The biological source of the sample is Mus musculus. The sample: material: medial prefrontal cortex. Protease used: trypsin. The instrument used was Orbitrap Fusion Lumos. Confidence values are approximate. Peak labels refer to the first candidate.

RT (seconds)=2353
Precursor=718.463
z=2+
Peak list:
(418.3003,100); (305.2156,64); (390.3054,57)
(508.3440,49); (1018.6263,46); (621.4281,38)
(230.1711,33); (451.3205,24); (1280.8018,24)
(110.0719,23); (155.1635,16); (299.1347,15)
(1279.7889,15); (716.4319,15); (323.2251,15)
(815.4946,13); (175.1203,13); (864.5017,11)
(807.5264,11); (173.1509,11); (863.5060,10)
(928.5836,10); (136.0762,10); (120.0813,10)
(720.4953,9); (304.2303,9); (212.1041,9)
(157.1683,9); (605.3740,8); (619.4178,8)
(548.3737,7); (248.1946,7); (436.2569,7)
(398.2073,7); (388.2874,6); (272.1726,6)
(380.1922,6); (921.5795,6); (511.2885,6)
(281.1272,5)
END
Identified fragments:
ion	m/z
y1	451.32
y2	508.34
y3	621.43
y4	720.50
y5	807.53
y6	921.58
y7	1018.63
b1	418.30
b4	716.43
b5	815.49
b6	928.58
a1	390.31
int PN	212.10
int PNS-H2O	281.13
int PNS	299.13
int PNSV	398.21
int PNSVL	511.29
tag ion	305.22
Plausible peptides:
* [+304.2071]-LPNSVLGK[+304.2071] (0.99)
Modifications: a TMTpro tag on the N-terminus and a TMTpro tag on K8; Calculated mass: 1434.9055 Da; Intensity explained: 65%; Bonds covered: 7 of 7; Residues whose order the peaks leave open: none